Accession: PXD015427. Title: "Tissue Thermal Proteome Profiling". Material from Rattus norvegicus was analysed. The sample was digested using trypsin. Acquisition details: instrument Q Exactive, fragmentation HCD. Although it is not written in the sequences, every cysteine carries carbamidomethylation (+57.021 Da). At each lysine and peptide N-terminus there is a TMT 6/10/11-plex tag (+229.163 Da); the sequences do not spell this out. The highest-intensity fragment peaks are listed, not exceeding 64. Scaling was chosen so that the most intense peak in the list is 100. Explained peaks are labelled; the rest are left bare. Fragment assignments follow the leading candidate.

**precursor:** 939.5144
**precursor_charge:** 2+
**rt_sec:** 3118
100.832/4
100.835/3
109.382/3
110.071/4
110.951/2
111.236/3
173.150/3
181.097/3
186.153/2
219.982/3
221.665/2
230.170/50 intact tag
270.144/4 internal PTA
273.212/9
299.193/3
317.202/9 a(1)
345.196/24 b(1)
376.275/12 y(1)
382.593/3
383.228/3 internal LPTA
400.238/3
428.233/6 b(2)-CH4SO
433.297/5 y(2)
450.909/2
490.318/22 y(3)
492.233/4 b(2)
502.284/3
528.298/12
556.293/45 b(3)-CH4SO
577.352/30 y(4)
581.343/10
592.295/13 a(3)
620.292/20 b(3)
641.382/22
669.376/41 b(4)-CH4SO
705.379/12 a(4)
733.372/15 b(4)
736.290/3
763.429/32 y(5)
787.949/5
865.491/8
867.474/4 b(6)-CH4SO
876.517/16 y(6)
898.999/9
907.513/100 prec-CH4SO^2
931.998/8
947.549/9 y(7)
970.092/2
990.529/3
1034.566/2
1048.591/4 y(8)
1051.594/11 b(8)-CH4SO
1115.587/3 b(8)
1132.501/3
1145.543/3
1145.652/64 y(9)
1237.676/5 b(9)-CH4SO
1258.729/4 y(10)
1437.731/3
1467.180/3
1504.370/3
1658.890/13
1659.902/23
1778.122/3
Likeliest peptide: DM[Oxidation]QLPTALWSGGK, probability 99%
Elemental formula: C78[13C]8H138N18[15N]2O24S; Calculated mass: 1877.0123 Da; Mass error: +1.1 ppm; Share of listed intensity explained: 74%; Bond coverage: 12 of 12; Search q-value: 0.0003; Taxon: Rattus norvegicus; Observed mass: 1877.014 Da; Residues whose order the peaks leave open: none